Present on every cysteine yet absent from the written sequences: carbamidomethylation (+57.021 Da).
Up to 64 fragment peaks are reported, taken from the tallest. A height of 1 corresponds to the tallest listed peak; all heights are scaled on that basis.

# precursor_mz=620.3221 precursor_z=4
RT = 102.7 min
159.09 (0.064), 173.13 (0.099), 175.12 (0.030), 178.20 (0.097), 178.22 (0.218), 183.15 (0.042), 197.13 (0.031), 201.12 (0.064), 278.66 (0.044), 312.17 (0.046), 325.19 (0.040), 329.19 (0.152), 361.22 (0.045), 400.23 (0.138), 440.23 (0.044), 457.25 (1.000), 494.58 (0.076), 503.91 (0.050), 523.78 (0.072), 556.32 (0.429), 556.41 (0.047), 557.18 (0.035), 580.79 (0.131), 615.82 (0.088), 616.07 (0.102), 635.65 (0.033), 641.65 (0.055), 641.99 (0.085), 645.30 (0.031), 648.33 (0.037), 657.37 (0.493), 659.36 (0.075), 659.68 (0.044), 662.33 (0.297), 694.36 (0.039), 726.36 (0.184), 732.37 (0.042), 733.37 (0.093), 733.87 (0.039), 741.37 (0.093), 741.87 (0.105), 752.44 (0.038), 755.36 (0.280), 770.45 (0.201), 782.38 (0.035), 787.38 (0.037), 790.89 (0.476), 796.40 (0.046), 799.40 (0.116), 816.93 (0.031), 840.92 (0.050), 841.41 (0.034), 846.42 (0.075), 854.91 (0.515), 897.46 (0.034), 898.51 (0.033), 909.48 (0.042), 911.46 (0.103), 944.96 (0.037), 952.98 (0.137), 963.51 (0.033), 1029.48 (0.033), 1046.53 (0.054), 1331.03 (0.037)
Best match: DGRPEIQLHNYWAQLTVGAGPR (99%)
Modifications: none | Molecular formula: C110H168N34O32 | Calculated monoisotopic mass: 2477.2564 Da | Share of listed intensity explained: 73% | Bonds covered: 14 of 21 | Species: Macaca mulatta | Precursor neutral mass: 2477.259 Da | Residues whose order the peaks leave open: D1-Q7, G20-P21
Identified fragments: {"457.25": "y5", "854.91": "b14++", "657.37": "y7", "790.89": "b13++", "556.32": "y6", "662.33": "b11++", "755.36": "b12++", "770.45": "y8", "329.19": "y3", "400.23": "y4", "952.98": "b16-H2O++", "580.79": "b10++", "911.46": "b15++", "616.07": "p-NH3++++", "173.13": "int(TV-CO)", "615.82": "p-H2O++++", "641.99": "b16+++ isotope", "523.78": "b9++", "159.09": "Imm-W", "201.12": "int(TV)", "641.65": "b16+++", "503.91": "b12+++", "312.17": "y3-NH3", "796.40": "b7", "440.23": "y5-NH3", "278.66": "y6++", "909.48": "b8", "752.44": "y8-H2O", "897.46": "y16-NH3++", "898.51": "y9", "175.12": "y1"}

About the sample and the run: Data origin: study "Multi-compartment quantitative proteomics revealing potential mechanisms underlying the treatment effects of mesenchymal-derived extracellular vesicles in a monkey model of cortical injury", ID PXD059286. Species sampled: Macaca mulatta. Conditions of this sample: material: depleted plasma; health: cortical injury of primary motor cortex; time: 14 days after injury (before second infusion). Enzyme used for proteolysis: trypsin. Instrument used: Orbitrap Fusion Lumos. Fragmentation used: HCD.